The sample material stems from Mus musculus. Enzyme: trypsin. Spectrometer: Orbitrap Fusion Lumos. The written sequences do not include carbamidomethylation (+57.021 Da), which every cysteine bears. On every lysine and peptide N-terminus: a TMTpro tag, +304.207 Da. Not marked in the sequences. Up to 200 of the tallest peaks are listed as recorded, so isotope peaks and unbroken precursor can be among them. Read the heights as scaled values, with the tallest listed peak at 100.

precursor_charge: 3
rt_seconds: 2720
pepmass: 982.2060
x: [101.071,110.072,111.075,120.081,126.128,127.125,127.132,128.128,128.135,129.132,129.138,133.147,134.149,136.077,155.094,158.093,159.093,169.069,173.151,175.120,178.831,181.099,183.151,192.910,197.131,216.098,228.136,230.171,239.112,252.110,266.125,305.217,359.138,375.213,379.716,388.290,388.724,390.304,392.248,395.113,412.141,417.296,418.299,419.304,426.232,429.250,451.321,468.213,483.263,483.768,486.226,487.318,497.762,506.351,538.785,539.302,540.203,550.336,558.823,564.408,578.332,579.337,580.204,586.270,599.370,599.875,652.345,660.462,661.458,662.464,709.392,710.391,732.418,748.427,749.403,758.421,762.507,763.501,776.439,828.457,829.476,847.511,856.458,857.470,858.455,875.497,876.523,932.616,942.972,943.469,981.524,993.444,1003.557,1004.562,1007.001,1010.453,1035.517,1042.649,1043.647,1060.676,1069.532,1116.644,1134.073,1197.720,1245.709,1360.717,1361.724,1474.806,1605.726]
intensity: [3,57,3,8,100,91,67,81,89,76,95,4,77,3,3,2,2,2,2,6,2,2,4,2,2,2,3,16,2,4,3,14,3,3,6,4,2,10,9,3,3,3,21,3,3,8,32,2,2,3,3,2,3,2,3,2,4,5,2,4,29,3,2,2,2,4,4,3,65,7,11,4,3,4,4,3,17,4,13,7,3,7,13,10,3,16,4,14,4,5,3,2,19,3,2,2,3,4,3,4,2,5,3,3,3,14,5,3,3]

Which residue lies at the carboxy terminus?
Lysine [K].

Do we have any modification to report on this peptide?
None.

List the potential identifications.
LCPTVQLEDICNHQGLTPLK
Confidence: 99%
Other possibilities: none found

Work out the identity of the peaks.
451.32 → y1 +K
564.41 → y2 +L
661.46 → y3 +P
762.51 → y4 +T
932.62 → y6 +GL
1060.68 → y7 +Q
1197.72 → y8 +H
599.37 → y8^2
418.30 → b1 +L
578.33 → b2 +C
776.44 → b4 +PT
875.50 → b5 +V
1003.56 → b6 +Q
1116.64 → b7 +L
1360.72 → b9 +ED
942.97 → b13^2
1007.00 → b14^2 +Q
1035.52 → b15^2 +G
1042.65 → y7-H2O
758.42 → b4-H2O
1134.07 → b17-NH3^2
390.30 → a1
550.34 → a2
847.51 → a5
228.14 → internal-VQ
252.11 → internal-NH
266.13 → internal-HQ
359.14 → internal-CPT
412.14 → internal-CNH
540.20 → internal-CNHQ
101.07 → imm(Q)
110.07 → imm(H)
305.22 → cleaved tag
126.13 → reporter ion
127.13 → reporter ion
127.13 → reporter ion
128.13 → reporter ion
128.14 → reporter ion
129.13 → reporter ion
129.14 → reporter ion
133.15 → reporter ion
134.15 → reporter ion
111.08 → imm(H) isotope
419.30 → b1 isotope
579.34 → b2 isotope
662.46 → y3 isotope
943.47 → b13^2 isotope
1004.56 → b6 isotope
1043.65 → y7-H2O isotope
1361.72 → b9 isotope

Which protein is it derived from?
Transient receptor potential cation channel subfamily V member 2 (Trpv2, Q9WTR1), residues 276 to 295.

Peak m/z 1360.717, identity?
What appears at m/z 1360.717 is b9, namely the first 9 residues (LCPTVQLED), charge 1+.

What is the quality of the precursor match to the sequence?
theoretical_mz=982.2009; error=+5.2 ppm.

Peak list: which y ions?
y1, y2, y3, y4, y6, y7 and y8.